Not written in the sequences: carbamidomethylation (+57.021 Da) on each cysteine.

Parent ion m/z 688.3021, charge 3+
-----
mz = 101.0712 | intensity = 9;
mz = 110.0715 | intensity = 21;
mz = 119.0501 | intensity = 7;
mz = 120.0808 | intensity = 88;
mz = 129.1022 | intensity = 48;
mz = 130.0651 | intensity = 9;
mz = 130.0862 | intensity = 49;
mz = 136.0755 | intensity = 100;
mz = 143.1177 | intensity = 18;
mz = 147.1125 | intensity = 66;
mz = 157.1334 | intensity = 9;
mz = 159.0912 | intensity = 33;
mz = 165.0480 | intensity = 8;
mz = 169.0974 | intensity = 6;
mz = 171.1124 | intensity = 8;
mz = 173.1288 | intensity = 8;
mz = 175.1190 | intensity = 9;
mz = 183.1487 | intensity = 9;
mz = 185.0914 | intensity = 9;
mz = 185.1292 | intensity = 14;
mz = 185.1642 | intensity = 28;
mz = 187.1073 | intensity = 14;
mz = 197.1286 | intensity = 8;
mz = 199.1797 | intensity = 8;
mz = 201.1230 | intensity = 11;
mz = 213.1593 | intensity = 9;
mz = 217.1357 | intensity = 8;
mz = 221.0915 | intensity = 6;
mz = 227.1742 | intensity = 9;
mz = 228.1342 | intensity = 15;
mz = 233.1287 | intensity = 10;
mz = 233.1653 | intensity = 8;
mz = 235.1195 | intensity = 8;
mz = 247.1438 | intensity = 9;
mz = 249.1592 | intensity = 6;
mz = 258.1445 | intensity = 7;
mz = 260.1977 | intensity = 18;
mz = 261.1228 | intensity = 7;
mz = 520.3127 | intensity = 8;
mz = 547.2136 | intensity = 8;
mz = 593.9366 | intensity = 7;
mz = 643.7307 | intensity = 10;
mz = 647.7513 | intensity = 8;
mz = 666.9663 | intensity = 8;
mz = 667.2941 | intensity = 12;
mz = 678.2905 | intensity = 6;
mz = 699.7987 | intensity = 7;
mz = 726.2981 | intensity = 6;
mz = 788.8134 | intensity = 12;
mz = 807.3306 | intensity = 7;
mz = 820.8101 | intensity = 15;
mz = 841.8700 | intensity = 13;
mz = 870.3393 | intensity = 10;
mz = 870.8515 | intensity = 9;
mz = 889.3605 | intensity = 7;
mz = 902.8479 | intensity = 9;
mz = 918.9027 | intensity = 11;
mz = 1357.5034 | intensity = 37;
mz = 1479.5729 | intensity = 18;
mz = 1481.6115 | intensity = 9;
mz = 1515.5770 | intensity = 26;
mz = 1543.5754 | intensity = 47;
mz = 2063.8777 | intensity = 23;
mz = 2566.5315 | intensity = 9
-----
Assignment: YGPSLM[Oxidation]PGGNEEAWPYIK plus a calcium ion in place of two protons (+37.947 Da), site not determined
Estimated confidence: 0.35
Next best: none of these [0.65]
Peak labels: 129.1022 y1-H2O, 130.0862 y1-NH3, 136.0755 imm. Y, 147.1125 y1, 159.0912 imm. W, 221.0915 b2, 260.1977 y2, 520.3127 y4, 666.9663 precursor-CH4SO+++, 699.7987 y12++, 1357.5034 b13, 1479.5729 b14-CH4SO, 1515.5770 a14, 1543.5754 b14

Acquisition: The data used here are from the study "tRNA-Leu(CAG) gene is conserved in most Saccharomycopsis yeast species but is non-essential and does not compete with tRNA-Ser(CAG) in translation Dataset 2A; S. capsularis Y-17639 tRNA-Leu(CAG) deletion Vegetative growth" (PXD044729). The sample was prepared from Saccharomycopsis capsularis. The digest was prepared with trypsin. Acquisition instrument: Q Exactive. Fragments with a clear isotope pattern were recalculated as singly charged ions.